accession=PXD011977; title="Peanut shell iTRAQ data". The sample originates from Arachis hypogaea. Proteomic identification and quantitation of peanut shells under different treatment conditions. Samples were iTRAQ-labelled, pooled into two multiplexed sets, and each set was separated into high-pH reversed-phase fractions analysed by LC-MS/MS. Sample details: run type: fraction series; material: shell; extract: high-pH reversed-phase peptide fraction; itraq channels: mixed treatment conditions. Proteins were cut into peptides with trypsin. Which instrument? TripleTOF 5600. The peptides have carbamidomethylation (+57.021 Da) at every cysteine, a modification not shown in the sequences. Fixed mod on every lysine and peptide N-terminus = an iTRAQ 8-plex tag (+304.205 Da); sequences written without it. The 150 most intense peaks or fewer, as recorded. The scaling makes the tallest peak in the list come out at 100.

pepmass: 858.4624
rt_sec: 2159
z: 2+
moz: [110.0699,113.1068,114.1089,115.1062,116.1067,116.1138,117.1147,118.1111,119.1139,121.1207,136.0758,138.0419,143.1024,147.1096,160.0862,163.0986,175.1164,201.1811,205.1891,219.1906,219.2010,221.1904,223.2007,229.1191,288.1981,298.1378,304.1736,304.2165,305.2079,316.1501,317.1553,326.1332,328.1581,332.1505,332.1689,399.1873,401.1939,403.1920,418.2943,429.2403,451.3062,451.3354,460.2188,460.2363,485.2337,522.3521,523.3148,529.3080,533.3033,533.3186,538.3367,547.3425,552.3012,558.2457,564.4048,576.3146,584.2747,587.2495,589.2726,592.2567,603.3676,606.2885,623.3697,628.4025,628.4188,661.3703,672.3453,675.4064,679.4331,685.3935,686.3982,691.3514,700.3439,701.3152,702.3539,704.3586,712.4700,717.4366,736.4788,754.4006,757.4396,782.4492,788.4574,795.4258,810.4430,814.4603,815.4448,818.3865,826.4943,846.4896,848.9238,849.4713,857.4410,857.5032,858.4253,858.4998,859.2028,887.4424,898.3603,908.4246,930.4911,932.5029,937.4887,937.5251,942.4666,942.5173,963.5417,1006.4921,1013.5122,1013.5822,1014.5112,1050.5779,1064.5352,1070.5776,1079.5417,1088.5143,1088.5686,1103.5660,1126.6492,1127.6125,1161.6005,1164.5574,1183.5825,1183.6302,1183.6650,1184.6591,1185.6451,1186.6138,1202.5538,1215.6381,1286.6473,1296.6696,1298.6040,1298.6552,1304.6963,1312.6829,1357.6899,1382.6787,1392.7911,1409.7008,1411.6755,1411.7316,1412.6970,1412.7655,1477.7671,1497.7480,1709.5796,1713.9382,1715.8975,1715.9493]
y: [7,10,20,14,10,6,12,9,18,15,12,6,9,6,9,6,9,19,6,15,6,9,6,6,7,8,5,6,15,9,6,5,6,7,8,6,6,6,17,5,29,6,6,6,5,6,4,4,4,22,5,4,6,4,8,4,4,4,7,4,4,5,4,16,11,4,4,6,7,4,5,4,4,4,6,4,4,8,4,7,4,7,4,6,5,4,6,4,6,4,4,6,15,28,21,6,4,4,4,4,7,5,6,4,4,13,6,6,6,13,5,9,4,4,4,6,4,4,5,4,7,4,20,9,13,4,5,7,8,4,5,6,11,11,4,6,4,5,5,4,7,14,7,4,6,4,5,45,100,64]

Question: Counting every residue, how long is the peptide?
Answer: It contains 12 residues.

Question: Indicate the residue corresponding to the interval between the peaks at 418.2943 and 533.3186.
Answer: The residue matching the gap of 115.0243 is asparagine (N) with deamidation, residue mass 115.0269.

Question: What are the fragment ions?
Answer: y1 +R at 175.12 | y2 +L at 288.20 | y5 +NLI at 628.42 | y8 +GYD at 963.54 | y10 +GY at 1183.63 | y11 +N[Deamidated] at 1298.66 | b1 +L at 418.29 | b2 +N[Deamidated] at 533.32 | b5 +GYG at 810.44 | b7 +YD at 1088.51 | b8 +N at 1202.55 | b9-NH3 at 1298.60 | b10-NH3 at 1411.73 | parent-H2O 2+ at 849.47 | imm. Y at 136.08 | tag reporter at 113.11 | tag reporter at 114.11 | tag reporter at 115.11 | tag reporter at 116.11 | tag reporter at 116.11 | tag reporter at 117.11 | tag reporter at 118.11 | tag reporter at 119.11 | tag reporter at 121.12

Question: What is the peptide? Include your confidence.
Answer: LN[Deamidated]GYGYDNLILR - 0.99

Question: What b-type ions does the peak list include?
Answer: b1, b2, b5, b7 and b8.

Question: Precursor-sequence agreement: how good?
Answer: Taking 858.4671 as the calculated m/z, the error equals -5.5 ppm.

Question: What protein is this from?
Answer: Eukaryotic translation initiation factor 3 subunit G (Ahy_A03g011034, A0A445DPD6), residues 278 to 289 (shared; other genes: 4).